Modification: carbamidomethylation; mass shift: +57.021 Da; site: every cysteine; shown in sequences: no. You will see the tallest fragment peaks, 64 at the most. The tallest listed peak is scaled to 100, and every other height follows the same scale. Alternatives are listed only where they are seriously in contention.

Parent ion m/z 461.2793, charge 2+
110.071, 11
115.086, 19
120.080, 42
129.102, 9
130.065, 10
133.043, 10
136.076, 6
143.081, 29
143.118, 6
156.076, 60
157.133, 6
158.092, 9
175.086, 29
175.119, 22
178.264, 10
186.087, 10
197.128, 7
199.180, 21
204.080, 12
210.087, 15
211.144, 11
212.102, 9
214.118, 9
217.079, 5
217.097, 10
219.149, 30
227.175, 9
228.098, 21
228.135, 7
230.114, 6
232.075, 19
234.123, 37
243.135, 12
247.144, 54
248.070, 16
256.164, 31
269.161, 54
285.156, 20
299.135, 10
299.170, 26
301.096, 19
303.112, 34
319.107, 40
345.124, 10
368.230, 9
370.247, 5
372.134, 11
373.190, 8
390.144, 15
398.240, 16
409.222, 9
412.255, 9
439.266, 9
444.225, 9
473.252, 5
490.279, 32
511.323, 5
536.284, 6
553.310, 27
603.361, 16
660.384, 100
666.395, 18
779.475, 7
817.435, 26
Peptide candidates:
- AALLNAVLH (0.99)
Precursor mass error: -0.3 ppm
Matched intensity: 30%
Bonds covered: 7 of 8
Source protein: Nucleolar protein 11 (Nol11, Q8BJW5)
Species: Mus musculus
Observed mass: 920.544 Da
Peptide ends: one end was not made by the enzyme
Stretches of unproven order: none
Fragment annotation: 156.076 is y1+, 269.161 is y2+, 368.230 is y3+, 439.266 is y4+, 553.310 is y5+, 666.395 is y6+, 779.475 is y7+, 143.081 is b2+, 256.164 is b3+, 536.284 is y5-NH3+, 115.086 is a2+, 285.156 is int(NAV), 299.170 is int(LNA), 398.240 is int(LNAV), 412.255 is int(ALLN), 110.071 is imm H

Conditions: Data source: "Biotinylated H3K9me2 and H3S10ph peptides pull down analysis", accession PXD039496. Material from Mus musculus was analysed. Conditions of this sample: strain: EGFP-SSC cell line; material: spermatogonial stem cell lysate; treatment: H3S10ph peptide bait; time: 48 h differentiation co-culture; extract: biotin-streptavidin peptide pull-down, on-bead digest. The protein sample was treated with trypsin for digestion. Source instrument: Orbitrap Fusion Lumos. Fragments with a clear isotope pattern were recalculated as singly charged ions.